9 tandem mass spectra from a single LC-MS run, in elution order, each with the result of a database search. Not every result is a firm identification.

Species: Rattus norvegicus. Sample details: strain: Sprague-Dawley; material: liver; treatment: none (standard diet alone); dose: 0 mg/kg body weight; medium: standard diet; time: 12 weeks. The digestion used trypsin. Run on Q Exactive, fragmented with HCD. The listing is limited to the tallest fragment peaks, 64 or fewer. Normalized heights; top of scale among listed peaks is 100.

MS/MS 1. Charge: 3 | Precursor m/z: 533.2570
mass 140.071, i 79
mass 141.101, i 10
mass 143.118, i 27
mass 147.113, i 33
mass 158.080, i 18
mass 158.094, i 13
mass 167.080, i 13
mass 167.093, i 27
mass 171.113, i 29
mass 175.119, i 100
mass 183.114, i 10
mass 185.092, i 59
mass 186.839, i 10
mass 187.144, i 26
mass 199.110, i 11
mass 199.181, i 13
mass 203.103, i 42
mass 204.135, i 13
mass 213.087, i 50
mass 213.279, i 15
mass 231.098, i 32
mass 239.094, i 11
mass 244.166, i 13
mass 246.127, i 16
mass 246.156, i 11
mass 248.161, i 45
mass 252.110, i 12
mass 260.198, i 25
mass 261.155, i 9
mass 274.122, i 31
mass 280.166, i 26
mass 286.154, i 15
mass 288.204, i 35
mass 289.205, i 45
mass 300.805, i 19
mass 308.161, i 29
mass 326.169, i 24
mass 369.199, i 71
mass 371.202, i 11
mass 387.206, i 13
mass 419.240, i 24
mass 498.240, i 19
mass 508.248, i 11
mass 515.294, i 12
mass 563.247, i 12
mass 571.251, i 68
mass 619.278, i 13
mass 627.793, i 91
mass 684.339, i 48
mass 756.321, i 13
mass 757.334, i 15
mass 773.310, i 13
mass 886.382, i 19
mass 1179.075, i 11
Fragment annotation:
m/z 158.094: y(1)-NH3
m/z 175.119: y(1)
m/z 203.103: a(2)
m/z 213.087: b(2)-H2O
m/z 231.098: b(2)
m/z 326.169: b(3)-H2O
m/z 369.199: y(2)
m/z 498.240: y(3)
m/z 571.251: y(8)²⁺
m/z 619.278: y(9)-NH3²⁺
m/z 627.793: y(9)²⁺
m/z 684.339: y(10)²⁺
m/z 756.321: y(5)
ID: ETILNDREEEH[+57.0215]R [likely]

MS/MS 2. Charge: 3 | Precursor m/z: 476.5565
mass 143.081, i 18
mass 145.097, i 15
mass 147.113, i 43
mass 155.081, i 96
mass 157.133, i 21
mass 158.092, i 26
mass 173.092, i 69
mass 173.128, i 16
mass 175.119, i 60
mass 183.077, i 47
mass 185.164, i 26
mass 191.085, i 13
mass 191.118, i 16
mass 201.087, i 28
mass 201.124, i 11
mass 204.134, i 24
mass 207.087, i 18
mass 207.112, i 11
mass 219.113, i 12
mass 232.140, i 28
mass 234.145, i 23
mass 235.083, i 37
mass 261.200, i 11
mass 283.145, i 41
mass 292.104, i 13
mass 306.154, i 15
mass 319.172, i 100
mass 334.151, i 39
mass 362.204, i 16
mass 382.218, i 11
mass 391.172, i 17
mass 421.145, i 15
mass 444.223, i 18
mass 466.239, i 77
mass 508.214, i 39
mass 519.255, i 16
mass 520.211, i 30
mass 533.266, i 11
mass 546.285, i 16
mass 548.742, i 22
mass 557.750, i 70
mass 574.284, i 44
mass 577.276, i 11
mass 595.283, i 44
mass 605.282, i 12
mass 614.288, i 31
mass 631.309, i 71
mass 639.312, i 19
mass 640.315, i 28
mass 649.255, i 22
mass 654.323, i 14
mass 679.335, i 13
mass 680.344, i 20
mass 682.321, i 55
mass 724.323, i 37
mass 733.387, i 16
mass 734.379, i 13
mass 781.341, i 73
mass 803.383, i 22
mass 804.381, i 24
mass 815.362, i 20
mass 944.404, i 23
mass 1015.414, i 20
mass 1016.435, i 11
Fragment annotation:
m/z 158.092: y(1)-NH3
m/z 173.092: a(2)
m/z 175.119: y(1)
m/z 183.077: b(2)-H2O
m/z 201.087: b(2)
m/z 207.087: int(D[-18.0106]H-CO)
m/z 232.140: y(2)
m/z 235.083: int(D[-18.0106]H)
m/z 292.104: int(D[-18.0106]HG)
m/z 319.172: y(3)
m/z 334.151: int(VD[-18.0106]H)
m/z 391.172: y(7)²⁺
m/z 421.145: int(D[-18.0106]HGE)
m/z 466.239: y(4)
m/z 508.214: y(9)²⁺
m/z 548.742: y(10)-H2O²⁺
m/z 557.750: y(10)²⁺
m/z 577.276: y(5)-H2O
m/z 595.283: y(5)
m/z 605.282: y(11)-H2O²⁺
m/z 614.288: y(11)²⁺
m/z 724.323: y(6)
m/z 781.341: y(7)
m/z 815.362: b(8)-H2O
m/z 944.404: b(9)-H2O
m/z 1015.414: y(9)
ID: EALVD[-18.0106]HGEEFSGR [probable]
Intensity explained: 52%

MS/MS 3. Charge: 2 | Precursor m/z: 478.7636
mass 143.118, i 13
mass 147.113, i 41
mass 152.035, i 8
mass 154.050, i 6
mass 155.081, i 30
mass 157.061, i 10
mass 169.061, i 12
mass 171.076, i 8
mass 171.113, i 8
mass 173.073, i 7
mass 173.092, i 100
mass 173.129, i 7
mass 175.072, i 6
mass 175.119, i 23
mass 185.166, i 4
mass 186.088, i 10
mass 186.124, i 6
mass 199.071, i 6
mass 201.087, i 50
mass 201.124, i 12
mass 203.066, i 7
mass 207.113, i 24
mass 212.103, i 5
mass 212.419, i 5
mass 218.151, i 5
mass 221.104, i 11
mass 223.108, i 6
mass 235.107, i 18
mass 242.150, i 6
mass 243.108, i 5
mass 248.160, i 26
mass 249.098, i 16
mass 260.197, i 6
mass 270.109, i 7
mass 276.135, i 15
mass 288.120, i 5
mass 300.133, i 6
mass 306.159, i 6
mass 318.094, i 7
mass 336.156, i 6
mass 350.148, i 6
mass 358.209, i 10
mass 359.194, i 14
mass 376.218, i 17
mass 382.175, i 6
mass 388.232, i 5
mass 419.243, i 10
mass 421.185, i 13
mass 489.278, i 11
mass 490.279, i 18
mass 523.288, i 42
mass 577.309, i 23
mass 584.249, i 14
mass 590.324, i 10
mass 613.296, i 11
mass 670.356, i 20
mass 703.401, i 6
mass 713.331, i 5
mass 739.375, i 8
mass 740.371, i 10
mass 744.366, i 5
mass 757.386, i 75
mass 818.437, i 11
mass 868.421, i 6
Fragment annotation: no assignments
ID: unassigned

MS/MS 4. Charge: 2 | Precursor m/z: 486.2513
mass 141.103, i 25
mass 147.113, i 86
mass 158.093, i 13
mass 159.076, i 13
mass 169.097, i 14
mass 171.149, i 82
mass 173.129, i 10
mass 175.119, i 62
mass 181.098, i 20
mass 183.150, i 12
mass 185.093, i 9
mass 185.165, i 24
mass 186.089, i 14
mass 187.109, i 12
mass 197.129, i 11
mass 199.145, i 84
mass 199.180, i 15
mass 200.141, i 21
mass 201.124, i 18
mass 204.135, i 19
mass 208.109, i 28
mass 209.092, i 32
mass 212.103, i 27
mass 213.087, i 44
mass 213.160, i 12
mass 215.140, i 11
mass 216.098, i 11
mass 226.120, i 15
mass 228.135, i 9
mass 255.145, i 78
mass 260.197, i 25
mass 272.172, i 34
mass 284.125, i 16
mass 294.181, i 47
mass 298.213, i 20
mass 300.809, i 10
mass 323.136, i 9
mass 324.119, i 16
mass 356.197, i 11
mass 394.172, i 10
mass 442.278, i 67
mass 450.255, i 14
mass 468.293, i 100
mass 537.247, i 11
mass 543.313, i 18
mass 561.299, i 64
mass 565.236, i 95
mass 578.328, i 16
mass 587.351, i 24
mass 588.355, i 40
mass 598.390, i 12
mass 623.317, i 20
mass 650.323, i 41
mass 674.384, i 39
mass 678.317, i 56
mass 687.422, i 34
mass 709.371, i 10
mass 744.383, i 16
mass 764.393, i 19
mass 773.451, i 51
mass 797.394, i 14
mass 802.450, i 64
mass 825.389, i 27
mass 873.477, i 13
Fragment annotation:
m/z 147.113: y(1)
m/z 208.109: b(2)-H2O
m/z 209.092: b(2)-NH3
m/z 226.120: b(2)
m/z 294.181: y(2)
m/z 323.136: b(3)
m/z 394.172: b(4)
m/z 561.299: y(5)-NH3
m/z 565.236: b(6)
m/z 578.328: y(5)
m/z 650.323: a(7)
m/z 678.317: b(7)
m/z 797.394: a(8)
m/z 825.389: b(8)
ID: QPD[-18.0106]AGNIFK [possible]; alternatively PQD[-18.0106]AGNIFK [unlikely]
These differ by one swap of neighbours.

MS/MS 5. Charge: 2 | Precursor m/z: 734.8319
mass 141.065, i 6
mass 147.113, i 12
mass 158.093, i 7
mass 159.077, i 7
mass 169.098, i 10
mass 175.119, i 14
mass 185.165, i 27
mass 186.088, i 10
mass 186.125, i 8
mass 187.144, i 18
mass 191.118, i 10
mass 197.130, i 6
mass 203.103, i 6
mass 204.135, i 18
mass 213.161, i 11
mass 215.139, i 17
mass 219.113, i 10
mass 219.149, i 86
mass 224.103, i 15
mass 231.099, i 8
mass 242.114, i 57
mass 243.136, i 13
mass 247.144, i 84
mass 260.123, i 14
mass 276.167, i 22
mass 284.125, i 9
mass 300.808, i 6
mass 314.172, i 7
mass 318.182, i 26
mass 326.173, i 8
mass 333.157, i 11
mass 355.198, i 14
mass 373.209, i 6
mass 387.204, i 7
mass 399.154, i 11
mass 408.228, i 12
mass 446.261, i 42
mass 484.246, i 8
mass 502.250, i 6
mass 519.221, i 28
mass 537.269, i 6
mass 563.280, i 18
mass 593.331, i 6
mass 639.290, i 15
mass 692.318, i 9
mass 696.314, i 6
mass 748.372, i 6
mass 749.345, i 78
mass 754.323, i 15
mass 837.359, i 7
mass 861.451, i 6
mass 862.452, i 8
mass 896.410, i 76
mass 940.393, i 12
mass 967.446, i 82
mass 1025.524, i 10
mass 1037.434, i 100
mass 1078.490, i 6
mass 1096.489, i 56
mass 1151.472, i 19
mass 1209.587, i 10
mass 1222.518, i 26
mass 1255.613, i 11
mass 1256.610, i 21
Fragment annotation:
m/z 147.113: y(1)
m/z 186.125: y(2)-H2O
m/z 204.135: y(2)
m/z 219.149: a(2)
m/z 247.144: b(2)
m/z 318.182: b(3)
m/z 333.157: int(FAN)
m/z 399.154: int(PE[+57.0215]D)
m/z 408.228: y(4)
m/z 519.221: y(9)²⁺
m/z 639.290: y(6)
m/z 754.323: y(7)
m/z 940.393: y(8)
m/z 1037.434: y(9)
m/z 1151.472: y(10)
m/z 1222.518: y(11)
ID: VFANPE[+57.0215]DC[+57.0215]AGFGK [likely]

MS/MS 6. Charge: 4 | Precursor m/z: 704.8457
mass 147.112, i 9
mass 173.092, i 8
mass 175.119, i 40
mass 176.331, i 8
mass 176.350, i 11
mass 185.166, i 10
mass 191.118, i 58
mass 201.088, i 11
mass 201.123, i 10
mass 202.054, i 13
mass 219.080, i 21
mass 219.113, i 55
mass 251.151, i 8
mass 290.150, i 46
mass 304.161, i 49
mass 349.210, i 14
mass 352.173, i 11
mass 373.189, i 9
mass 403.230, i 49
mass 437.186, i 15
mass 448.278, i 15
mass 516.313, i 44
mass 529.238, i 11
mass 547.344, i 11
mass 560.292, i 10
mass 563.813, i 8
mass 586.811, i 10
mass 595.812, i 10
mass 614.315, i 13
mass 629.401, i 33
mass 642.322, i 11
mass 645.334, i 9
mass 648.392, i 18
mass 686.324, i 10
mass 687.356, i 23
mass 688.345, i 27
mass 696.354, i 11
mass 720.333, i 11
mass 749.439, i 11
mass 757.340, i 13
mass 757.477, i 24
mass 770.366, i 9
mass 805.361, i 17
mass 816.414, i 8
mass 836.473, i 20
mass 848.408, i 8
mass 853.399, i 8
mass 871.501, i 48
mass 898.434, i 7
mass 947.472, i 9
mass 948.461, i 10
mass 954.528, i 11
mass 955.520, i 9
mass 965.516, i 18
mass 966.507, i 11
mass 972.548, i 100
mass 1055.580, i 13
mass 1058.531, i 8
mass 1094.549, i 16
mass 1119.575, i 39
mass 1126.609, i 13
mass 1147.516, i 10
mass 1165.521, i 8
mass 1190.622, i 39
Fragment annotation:
m/z 147.112: y(1)
m/z 349.210: y(3)
m/z 448.278: y(4)
m/z 529.238: b(4)
m/z 547.344: y(5)
m/z 595.812: y(11)-NH3²⁺
m/z 642.322: b(5)
m/z 648.392: y(6)
m/z 687.356: y(17)³⁺
m/z 749.439: y(7)
m/z 757.340: b(6)
m/z 805.361: b(12)²⁺
m/z 836.473: y(8)
m/z 853.399: b(13)-NH3²⁺
m/z 965.516: y(9)
m/z 1094.549: y(10)
m/z 1190.622: y(11)-NH3
ID: NREELDKYW[+31.9898]SQQIEESTTVVTTK [likely]

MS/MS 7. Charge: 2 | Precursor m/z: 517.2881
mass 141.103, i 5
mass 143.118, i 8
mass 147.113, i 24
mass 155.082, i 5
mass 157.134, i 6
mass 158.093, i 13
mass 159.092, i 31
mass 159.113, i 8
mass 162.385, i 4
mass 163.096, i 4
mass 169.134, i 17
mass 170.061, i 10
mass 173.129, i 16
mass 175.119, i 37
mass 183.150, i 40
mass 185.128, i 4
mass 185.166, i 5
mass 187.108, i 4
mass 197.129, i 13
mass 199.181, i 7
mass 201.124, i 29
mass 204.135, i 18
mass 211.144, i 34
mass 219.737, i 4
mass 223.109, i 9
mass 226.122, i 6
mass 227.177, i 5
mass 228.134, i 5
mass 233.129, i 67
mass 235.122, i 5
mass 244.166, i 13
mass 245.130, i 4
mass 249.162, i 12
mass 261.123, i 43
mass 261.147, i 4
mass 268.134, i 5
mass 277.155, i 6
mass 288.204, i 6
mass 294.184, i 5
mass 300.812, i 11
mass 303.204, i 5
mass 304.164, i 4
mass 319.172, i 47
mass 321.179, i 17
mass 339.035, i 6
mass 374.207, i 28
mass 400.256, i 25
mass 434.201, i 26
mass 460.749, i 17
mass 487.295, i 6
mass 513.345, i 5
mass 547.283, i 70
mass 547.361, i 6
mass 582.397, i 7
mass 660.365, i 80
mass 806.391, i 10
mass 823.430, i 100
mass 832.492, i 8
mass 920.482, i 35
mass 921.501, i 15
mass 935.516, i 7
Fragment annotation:
m/z 158.093: y(1)-NH3
m/z 175.119: y(1)
m/z 183.150: a(2)
m/z 199.181: int(LI-CO)
m/z 211.144: b(2)
m/z 227.177: int(LI)
m/z 233.129: int(PY-CO)
m/z 249.162: int(YL-CO)
m/z 261.123: int(PY)
m/z 277.155: int(YL)
m/z 319.172: y(3)
m/z 374.207: b(3)
m/z 434.201: y(4)
m/z 460.749: y(8)²⁺
m/z 487.295: b(4)
m/z 547.283: y(5)
m/z 660.365: y(6)
m/z 823.430: y(7)
m/z 920.482: y(8)
ID: LPYLIDGSR [confident]
Intensity explained: 62%

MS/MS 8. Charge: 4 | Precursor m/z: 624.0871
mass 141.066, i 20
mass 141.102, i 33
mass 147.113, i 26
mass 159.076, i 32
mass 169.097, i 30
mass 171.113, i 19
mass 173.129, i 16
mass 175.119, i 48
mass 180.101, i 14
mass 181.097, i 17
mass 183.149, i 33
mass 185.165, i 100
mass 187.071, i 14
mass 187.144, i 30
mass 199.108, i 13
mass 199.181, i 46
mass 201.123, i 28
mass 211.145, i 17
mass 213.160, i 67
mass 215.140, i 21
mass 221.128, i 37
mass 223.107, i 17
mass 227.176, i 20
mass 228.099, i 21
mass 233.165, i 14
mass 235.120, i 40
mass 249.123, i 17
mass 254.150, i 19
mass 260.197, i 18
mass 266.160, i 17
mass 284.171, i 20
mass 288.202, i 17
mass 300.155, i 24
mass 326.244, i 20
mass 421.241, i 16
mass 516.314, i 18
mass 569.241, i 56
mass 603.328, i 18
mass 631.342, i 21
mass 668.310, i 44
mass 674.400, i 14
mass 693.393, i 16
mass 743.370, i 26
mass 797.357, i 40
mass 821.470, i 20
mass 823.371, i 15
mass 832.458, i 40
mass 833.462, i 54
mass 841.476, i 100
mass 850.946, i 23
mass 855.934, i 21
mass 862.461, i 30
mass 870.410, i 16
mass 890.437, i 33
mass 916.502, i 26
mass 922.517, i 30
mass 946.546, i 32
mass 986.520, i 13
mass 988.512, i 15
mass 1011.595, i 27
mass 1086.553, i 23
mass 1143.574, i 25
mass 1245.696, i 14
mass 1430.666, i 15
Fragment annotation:
m/z 147.113: y(1)
m/z 235.120: b(2)
m/z 266.160: y(2)-H2O
m/z 284.171: y(2)
m/z 569.241: b(5)
m/z 668.310: b(6)
m/z 693.393: y(13)²⁺
m/z 797.357: b(7)
m/z 916.502: y(8)
ID: HPGNYVEPTIVTGLVHDAPIVHK [probable]
Intensity explained: 16%

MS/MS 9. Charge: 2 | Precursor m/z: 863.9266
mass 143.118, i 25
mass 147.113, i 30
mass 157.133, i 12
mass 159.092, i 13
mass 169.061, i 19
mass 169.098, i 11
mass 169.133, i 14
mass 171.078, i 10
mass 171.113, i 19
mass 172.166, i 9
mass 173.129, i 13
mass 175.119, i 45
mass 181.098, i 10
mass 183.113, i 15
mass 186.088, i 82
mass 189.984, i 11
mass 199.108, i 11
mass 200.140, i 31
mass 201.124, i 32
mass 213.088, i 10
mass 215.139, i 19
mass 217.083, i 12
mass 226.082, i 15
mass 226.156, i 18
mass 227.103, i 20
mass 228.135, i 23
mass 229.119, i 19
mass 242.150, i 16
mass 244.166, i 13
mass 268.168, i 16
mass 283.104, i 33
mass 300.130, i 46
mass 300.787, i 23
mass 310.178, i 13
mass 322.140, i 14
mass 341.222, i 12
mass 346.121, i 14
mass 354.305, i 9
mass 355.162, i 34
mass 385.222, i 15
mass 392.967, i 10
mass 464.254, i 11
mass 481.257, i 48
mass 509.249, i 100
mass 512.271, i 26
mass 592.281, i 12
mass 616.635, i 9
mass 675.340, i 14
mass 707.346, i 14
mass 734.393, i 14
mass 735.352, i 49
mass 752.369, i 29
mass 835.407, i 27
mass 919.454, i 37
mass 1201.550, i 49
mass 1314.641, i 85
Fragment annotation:
m/z 147.113: y(1)
m/z 169.061: b(2)-NH3
m/z 186.088: b(2)
m/z 283.104: b(3)-NH3
m/z 300.130: b(3)
m/z 310.178: y(2)
m/z 512.271: y(4)
m/z 592.281: y(11)-H2O²⁺
m/z 675.340: y(5)
m/z 835.407: y(15)²⁺
m/z 919.454: y(7)
m/z 1201.550: y(11)
m/z 1314.641: y(12)
ID: GQNLLD[-18.0106]GGAPFYTTYK [probable]
Intensity explained: 35%